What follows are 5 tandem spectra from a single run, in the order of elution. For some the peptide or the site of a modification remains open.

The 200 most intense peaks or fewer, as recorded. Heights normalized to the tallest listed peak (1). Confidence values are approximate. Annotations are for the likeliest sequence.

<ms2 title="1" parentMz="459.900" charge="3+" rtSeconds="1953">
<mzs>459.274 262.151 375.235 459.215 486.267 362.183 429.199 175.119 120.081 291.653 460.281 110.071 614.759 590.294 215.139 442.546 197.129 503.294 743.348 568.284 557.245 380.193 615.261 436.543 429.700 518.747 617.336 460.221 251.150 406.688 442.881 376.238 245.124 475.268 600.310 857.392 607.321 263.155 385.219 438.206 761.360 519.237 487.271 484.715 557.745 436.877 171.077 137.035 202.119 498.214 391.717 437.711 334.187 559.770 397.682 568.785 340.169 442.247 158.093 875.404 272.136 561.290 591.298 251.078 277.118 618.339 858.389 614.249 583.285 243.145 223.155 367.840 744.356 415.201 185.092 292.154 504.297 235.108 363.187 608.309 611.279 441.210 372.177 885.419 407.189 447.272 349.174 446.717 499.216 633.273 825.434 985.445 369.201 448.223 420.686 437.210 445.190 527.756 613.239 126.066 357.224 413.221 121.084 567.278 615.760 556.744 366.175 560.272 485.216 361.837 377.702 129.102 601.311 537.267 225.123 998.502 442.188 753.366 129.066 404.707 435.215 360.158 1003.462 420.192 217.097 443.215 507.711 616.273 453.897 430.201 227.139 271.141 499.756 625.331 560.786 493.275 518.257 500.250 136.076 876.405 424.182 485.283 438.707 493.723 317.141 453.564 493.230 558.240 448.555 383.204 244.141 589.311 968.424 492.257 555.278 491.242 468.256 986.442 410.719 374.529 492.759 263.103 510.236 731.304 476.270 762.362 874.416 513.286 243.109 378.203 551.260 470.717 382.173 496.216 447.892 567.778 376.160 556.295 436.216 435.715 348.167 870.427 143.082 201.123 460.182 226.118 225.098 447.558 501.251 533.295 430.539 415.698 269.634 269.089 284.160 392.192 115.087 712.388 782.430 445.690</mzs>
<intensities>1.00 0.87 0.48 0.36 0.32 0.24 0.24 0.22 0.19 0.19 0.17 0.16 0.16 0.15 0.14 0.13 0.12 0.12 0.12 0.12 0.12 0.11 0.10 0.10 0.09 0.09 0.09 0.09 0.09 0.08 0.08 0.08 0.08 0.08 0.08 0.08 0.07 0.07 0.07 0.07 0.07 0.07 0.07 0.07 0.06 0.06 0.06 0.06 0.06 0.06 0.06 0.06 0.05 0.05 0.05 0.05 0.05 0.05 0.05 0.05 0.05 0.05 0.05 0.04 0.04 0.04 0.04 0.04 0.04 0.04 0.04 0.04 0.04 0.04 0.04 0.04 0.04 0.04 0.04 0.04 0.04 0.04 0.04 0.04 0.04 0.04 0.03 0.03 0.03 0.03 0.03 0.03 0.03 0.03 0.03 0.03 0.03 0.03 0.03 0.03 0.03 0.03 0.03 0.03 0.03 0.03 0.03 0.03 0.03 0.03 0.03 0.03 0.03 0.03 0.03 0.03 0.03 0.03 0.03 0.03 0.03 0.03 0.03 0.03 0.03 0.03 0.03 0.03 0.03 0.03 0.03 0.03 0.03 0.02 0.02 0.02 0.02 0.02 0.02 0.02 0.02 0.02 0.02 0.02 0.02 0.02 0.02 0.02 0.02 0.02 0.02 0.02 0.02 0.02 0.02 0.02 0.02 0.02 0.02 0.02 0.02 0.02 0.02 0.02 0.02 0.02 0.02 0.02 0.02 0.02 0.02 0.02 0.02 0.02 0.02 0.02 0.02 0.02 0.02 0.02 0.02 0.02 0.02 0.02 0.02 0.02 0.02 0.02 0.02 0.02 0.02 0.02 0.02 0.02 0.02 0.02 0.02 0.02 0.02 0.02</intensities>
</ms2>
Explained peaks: imm H = 110.071; y1-17 = 158.093; y1 = 175.119; int(IS) = 201.123; a2 = 215.139; int(LH-28) = 223.155; b2-18 = 225.123; int(NQ) = 243.109; y4-18(2+) = 243.145; y2-18 = 244.141; y2-17 = 245.124; int(LH) = 251.150; y2 = 262.151; y2 iso1 = 263.155; int(DH[+15.9949]) = 269.089; y3-18 = 357.224; b3-18 = 362.183; b3-18 iso1 = 363.187; int(HLD) = 366.175; b6-18(2+) = 372.177; y3 = 375.235; y3 iso1 = 376.238; b3 = 380.193; int(LDH[+15.9949]) = 382.173; b7-18(2+) = 429.199; b7-18(2+) iso1 = 429.700; b7-18(2+) iso2 = 430.201; b7(2+) = 438.206; b7(2+) iso1 = 438.707; prec-18(3+) = 453.897; b4-18 = 475.268; b4-18 iso1 = 476.270; y4-18 = 485.283; y4-17 = 486.267; y4-17 iso1 = 487.271; y8-17(2+) = 491.242; b8-18(2+) = 493.230; b4 = 493.275; b8-17(2+) = 493.723; int(LDH[+15.9949]N) = 496.216; y8(2+) = 499.756; y4 = 503.294; y4 iso1 = 504.297; y9-17(2+) = 559.770; y9-17(2+) iso1 = 560.272; y9(2+) = 568.284; y9(2+) iso1 = 568.785; b5-18 = 590.294; b5-18 iso1 = 591.298; y5-17 = 600.310; y5-17 iso1 = 601.311; b5 = 608.309; y5 = 617.336; y5 iso1 = 618.339; b6-18 = 743.348; b6-18 iso1 = 744.356; y6-17 = 753.366; b6 = 761.360; b6 iso1 = 762.362; b7-18 = 857.392; b7-18 iso1 = 858.389; b7 = 875.404; b7 iso1 = 876.405; y7 = 885.419; b8-18 = 985.445; b8-18 iso1 = 986.442; y8 = 998.502; b8 = 1003.462
Proposed peptides:
#1 ELHLDH[+15.9949]NQISR, likely

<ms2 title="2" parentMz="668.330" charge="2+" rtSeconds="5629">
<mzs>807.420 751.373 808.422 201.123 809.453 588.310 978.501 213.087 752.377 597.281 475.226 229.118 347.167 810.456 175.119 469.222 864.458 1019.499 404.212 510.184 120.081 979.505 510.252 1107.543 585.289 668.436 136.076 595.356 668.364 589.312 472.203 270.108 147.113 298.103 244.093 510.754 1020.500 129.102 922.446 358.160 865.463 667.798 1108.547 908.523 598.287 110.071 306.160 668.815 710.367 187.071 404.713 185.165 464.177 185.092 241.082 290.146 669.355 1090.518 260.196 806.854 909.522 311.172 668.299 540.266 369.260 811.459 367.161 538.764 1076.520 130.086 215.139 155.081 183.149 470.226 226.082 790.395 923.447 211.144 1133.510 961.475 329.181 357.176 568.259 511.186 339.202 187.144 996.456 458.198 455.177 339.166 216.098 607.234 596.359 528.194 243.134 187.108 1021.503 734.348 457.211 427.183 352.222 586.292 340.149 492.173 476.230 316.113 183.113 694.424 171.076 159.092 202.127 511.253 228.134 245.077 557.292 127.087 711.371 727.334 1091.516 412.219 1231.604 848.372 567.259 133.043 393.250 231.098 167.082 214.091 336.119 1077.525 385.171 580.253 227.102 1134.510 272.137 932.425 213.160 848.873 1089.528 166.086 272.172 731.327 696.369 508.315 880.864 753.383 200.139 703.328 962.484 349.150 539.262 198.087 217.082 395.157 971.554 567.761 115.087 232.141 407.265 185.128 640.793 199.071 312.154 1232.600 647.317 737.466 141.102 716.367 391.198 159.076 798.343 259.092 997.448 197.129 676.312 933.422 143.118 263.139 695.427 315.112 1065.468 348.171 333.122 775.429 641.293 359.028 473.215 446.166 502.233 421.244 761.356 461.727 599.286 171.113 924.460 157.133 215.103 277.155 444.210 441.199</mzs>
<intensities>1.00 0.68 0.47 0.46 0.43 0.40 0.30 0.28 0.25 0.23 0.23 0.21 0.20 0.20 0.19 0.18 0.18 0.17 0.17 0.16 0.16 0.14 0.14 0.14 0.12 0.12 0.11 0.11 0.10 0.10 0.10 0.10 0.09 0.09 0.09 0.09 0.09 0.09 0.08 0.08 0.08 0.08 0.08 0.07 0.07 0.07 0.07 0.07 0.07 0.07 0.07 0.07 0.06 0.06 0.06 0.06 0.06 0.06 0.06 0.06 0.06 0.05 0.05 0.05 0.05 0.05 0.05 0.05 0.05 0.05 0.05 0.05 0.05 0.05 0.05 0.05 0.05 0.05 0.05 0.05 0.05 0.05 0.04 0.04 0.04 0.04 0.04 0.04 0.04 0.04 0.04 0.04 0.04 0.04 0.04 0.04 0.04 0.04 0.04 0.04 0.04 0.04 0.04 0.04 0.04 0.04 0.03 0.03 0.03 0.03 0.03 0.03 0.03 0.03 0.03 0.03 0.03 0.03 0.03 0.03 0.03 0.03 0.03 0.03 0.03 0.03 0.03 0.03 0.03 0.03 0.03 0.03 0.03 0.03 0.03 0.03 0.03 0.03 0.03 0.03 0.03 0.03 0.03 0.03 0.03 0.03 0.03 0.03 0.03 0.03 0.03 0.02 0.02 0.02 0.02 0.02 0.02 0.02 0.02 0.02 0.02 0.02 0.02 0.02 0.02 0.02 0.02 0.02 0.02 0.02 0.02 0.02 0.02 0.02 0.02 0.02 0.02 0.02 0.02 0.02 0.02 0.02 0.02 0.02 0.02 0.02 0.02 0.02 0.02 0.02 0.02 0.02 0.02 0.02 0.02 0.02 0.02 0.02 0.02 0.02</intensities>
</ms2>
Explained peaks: imm Y = 136.076; y1 = 175.119; int(GPD) = 270.108; y2 = 306.160; int(PLQ) = 339.202; int(GPDP) = 367.161; y6(2+) = 404.212; y6(2+) iso1 = 404.713; b4 = 412.219; y7(2+) = 461.727; y3 = 469.222; y3 iso1 = 470.226; y8(2+) = 510.252; y8(2+) iso1 = 510.754; y8(2+) iso2 = 511.253; y9(2+) = 538.764; y9(2+) iso1 = 539.262; y4-17 = 580.253; y4 = 597.281; y4 iso1 = 598.287; y4 iso2 = 599.286; y5 = 710.367; y5 iso1 = 711.371; y6-17 = 790.395; y6 = 807.420; y6 iso1 = 808.422; y7 = 922.446; y7 iso1 = 923.447; y8 = 1019.499; y8 iso1 = 1020.500; y8 iso2 = 1021.503; y9 = 1076.520; y9 iso1 = 1077.525
Proposed peptides:
#1 EKGPDPLQYMR selected as M+2, very likely
Chemical formula: C58H92N16O18S; Calculated mass: 1332.6496 Da; Source protein: Collagen alpha-1(II) chain (COL2A1, P02458); Protein's organism: Homo sapiens

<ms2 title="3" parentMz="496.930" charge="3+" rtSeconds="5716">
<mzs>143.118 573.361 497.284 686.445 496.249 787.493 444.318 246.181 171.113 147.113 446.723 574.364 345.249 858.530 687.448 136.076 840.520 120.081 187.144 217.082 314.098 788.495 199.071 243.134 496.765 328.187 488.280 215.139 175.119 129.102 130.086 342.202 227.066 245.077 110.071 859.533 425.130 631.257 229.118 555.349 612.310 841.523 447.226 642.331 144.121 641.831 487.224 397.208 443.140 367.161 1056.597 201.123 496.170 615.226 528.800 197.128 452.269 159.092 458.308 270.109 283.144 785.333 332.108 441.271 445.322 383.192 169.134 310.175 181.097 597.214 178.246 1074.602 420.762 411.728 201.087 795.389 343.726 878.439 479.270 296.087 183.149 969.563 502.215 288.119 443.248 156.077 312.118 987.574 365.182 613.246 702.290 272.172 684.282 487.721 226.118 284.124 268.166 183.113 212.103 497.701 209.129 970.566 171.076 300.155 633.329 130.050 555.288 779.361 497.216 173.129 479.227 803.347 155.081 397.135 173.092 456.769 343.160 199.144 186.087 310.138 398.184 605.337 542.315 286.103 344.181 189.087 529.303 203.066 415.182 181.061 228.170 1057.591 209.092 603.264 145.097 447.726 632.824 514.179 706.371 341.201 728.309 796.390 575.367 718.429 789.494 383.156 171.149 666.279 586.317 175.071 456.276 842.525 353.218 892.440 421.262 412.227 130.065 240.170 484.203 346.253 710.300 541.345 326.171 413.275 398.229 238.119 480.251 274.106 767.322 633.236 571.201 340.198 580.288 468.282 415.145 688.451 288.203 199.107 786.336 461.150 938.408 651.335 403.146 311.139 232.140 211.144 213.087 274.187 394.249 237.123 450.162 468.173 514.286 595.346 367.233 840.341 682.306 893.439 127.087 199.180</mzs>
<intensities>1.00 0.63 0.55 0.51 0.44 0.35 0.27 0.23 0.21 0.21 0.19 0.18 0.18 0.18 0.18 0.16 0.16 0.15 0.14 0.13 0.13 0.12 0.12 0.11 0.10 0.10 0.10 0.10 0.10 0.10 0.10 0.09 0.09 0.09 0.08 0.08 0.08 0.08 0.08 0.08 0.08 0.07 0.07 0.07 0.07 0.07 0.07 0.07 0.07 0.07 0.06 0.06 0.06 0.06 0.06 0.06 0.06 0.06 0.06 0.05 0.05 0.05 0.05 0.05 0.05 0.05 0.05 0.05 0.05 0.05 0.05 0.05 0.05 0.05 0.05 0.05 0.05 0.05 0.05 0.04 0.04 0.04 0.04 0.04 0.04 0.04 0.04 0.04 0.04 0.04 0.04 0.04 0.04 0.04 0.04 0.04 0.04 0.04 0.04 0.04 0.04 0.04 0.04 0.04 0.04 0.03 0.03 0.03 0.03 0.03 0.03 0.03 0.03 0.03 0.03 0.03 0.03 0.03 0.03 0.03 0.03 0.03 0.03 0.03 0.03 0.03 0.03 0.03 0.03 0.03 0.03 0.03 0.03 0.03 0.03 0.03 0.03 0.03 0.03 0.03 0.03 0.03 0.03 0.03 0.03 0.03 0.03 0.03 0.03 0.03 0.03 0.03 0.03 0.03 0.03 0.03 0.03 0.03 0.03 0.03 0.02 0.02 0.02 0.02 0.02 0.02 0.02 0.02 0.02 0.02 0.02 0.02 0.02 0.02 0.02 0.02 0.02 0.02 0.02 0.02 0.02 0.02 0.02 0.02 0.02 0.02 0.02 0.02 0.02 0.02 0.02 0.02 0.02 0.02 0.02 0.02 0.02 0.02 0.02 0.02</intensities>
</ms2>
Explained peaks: y1-18 = 129.102; y1-17 = 130.086; a2 = 143.118; a2 iso1 = 144.121; int(AT-28) = 145.097; y1 = 147.113; int(AT-18) = 155.081; b2 = 171.113; int(VV-28) = 171.149; int(AT) = 173.092; y3(2+) = 173.129; int(DS-28) = 175.071; int(TL-28) = 187.144; int(SE-28) = 189.087; int(TL-18) = 197.128; int(SE-18) = 199.071; int(VV) = 199.144; int(EA) = 201.087; int(EV-28) = 201.123; int(DS) = 203.066; int(TL) = 215.139; int(SE) = 217.082; int(ED-18) = 227.066; y2-18 = 228.170; int(EV) = 229.118; int(IE) = 243.134; int(ED) = 245.077; y2 = 246.181; int(SEA-18) = 270.109; int(SEA) = 288.119; b3 = 300.155; int(EVV-18) = 310.175; int(EDS-18) = 314.098; int(TLE-18) = 326.171; int(EVV) = 328.187; int(EDS) = 332.108; int(LEV) = 342.202; y6(2+) = 343.726; int(TLE) = 344.181; y3 = 345.249; y3 iso1 = 346.253; y7(2+) = 394.249; int(DSEA) = 403.146; b4 = 415.182; y8-18(2+) = 420.762; y8-18(2+) iso1 = 421.262; int(LEVV) = 441.271; int(TLEV) = 443.248; y4 = 444.318; y4 iso1 = 445.322; int(EDSE) = 461.150; b5-18 = 484.203; b5 = 502.215; y10-18(2+) = 528.800; y10-18(2+) iso1 = 529.303; y5-18 = 555.349; y5 = 573.361; y5 iso1 = 574.364; y5 iso2 = 575.367; y11-18(2+) = 586.317; a6 = 603.264; b6-18 = 613.246; b6 = 631.257; b7-18 = 684.282; y6 = 686.445; y6 iso1 = 687.448; y6 iso2 = 688.451; b7 = 702.290; b8-18 = 785.333; b8-18 iso1 = 786.336; y7 = 787.493; y7 iso1 = 788.495; y7 iso2 = 789.494; b8 = 803.347; y8-18 = 840.520; y8-18 iso1 = 841.523; y8-18 iso2 = 842.525; y8 = 858.530; y8 iso1 = 859.533; y9-18 = 969.563; y9-18 iso1 = 970.566; y9 = 987.574; y10-18 = 1056.597; y10-18 iso1 = 1057.591; y10 = 1074.602
Proposed peptides:
#1 GIEDSEATLEVVVK, near certain
Chemical formula: C64H109N15O25; Calculated mass: 1487.7719 Da; Source protein: Aggrecan core protein (ACAN, P16112); Protein's organism: Homo sapiens

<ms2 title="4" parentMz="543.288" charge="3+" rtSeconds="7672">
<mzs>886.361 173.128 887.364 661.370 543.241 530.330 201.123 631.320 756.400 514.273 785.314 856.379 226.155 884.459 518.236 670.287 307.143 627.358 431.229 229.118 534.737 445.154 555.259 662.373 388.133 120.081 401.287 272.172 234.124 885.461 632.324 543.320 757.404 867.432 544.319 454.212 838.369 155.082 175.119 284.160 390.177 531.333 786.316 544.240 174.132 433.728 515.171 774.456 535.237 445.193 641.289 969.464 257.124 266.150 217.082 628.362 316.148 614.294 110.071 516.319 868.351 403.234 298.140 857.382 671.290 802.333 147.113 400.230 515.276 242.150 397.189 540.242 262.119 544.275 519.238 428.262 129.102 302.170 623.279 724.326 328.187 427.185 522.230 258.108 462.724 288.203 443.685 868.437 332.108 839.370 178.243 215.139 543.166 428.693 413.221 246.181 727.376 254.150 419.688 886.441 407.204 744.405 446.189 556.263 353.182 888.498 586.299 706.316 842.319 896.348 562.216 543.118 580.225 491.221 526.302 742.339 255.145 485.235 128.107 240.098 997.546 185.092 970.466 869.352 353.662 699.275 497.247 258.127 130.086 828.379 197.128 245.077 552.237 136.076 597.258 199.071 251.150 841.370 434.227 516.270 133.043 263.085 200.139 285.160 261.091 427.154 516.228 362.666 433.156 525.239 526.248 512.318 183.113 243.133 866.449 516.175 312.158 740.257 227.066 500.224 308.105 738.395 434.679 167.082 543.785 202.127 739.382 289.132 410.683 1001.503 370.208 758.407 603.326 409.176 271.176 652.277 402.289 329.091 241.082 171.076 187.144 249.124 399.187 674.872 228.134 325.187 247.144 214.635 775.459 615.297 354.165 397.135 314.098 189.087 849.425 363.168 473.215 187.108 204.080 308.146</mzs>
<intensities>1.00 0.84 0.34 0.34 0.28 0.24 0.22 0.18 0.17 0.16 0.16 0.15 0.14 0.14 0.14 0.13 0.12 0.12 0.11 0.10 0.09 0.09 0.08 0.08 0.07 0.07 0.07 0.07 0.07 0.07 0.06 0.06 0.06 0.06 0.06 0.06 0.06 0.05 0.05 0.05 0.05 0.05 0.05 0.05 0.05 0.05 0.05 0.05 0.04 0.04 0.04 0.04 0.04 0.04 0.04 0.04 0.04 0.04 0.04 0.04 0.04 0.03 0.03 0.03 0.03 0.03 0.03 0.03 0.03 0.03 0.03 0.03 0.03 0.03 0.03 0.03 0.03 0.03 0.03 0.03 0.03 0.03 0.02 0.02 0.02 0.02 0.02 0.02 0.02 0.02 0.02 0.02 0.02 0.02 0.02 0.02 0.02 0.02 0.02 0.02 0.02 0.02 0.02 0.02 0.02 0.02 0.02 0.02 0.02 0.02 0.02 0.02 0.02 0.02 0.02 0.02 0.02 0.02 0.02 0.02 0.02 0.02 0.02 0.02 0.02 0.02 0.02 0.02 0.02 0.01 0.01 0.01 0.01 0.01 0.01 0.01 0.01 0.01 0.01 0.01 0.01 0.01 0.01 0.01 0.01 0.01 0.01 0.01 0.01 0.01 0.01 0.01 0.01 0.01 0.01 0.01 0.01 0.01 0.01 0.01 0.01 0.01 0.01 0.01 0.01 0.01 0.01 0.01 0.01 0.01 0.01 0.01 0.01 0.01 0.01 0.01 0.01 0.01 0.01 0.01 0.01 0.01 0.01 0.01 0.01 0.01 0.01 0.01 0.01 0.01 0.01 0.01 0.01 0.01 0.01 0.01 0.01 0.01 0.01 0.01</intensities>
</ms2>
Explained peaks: imm F = 120.081; y1 = 175.119; a2 = 234.124; y4-17(2+) = 249.124; y2-17 = 255.145; b2 = 262.119; y2 = 272.172; int(QQL) = 370.208; b3 = 390.177; y3 = 400.230; y7-18(2+) = 433.728; y7-18(2+) iso1 = 434.227; int(QELN) = 485.235; y4-17 = 497.247; b4-18 = 500.224; y4 = 514.273; y4 iso1 = 515.276; b4 = 518.236; b4 iso1 = 519.238; a5 = 603.326; b5-17 = 614.294; b5-17 iso1 = 615.297; y5 = 627.358; y5 iso1 = 628.362; b5 = 631.320; b5 iso1 = 632.324; y11-18(2+) = 674.872; b6-17 = 727.376; y6-18 = 738.395; b6 = 744.405; y6 = 756.400; y6 iso1 = 757.404; y6 iso2 = 758.407; y7-18 = 866.449; y7-17 = 867.432; y7-17 iso1 = 868.437; y7 = 884.459; y7 iso1 = 885.461; y8 = 997.546; b8 = 1001.503
Proposed peptides:
#1 [+57.0215]-GFQQLLQELNQPR, likely

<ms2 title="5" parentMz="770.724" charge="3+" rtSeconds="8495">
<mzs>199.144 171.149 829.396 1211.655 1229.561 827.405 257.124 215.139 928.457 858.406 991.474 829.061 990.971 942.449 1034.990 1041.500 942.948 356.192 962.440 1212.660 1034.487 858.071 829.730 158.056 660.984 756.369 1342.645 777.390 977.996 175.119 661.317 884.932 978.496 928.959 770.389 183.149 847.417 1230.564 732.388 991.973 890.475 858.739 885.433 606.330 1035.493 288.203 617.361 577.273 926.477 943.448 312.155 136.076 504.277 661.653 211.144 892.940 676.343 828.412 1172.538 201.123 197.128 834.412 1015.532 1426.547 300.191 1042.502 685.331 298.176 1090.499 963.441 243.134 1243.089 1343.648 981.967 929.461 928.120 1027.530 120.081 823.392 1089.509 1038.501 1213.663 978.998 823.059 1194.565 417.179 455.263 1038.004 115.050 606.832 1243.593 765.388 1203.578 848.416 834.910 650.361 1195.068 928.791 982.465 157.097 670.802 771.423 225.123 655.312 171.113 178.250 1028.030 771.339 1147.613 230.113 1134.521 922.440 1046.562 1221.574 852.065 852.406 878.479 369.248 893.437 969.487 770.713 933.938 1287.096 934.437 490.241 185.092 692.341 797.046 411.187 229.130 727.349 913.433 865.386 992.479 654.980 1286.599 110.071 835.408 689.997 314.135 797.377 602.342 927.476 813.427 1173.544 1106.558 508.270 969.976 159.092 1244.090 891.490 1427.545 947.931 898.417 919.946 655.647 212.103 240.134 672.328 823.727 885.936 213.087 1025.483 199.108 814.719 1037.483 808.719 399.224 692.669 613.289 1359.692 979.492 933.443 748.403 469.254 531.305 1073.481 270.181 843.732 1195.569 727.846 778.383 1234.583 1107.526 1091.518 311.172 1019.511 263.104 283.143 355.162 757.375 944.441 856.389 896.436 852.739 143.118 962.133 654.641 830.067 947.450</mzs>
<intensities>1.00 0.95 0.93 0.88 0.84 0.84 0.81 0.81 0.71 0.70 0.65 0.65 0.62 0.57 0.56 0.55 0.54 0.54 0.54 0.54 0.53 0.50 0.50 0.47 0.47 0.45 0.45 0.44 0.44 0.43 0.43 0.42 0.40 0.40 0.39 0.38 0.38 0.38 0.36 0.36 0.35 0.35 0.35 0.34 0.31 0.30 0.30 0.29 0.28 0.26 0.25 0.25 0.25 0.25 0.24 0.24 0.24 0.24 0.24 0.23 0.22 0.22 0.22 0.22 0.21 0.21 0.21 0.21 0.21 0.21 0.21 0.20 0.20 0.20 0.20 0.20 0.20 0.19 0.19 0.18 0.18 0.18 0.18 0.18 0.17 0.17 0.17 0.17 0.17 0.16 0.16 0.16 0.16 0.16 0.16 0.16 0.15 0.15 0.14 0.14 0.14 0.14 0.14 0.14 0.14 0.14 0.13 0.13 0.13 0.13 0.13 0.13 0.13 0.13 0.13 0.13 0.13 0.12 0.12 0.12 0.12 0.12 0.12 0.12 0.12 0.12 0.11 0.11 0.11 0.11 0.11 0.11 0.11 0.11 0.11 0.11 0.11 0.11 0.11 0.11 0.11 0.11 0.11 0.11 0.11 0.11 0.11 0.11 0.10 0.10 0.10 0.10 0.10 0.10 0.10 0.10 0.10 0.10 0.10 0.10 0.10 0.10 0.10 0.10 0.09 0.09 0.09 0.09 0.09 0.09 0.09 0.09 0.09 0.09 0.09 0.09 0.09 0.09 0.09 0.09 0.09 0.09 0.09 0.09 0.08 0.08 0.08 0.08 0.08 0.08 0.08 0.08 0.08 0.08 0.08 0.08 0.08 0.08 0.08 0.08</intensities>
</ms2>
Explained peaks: imm H = 110.071; imm F = 120.081; b1 = 158.056; y1 = 175.119; a2 = 229.130; b2 = 257.124; int(VVA) = 270.181; b3 = 356.192; int(VVVA) = 369.248; b4 = 455.263; y8(2+) = 508.270; y10(2+) = 606.330; y10(2+) iso1 = 606.832; y5 = 650.361; y13(2+) = 748.403; y6 = 765.388; y7 = 878.479; y15(2+) = 892.940; y15(2+) iso1 = 893.437; y16-17(2+) = 919.946; y16(2+) = 928.457; y16(2+) iso1 = 928.959; y16(2+) iso2 = 929.461; y17-17(2+) = 969.487; y17(2+) = 977.996; y17(2+) iso1 = 978.496; y17(2+) iso2 = 978.998; y17(2+) iso3 = 979.492; y8 = 1015.532; y18(2+) = 1027.530; y18(2+) iso1 = 1028.030; y10 = 1211.655; y10 iso1 = 1212.660; y10 iso2 = 1213.663
Proposed peptides:
#1 [+43.0058]-NVVVAC[+57.0215]ENGLPVHLDQSIFR, very likely
Chemical formula: C100H160N30O31S; Calculated mass: 2309.1587 Da; Source protein: Angiogenin (ANG, P03950); Protein's organism: Homo sapiens

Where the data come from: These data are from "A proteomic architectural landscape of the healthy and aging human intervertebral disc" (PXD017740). The sample under study is from Homo sapiens. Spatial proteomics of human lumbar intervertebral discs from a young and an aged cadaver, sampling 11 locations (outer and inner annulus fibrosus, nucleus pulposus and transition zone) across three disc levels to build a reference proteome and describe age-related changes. Sample details: material: intervertebral disc; extract: 4M guanidine hydrochloride extract, tryptic peptides; fraction: high pH reversed-phase fraction 2. Proteins were cut into peptides with trypsin. Spectra from Orbitrap Fusion Lumos, fragmentation method HCD.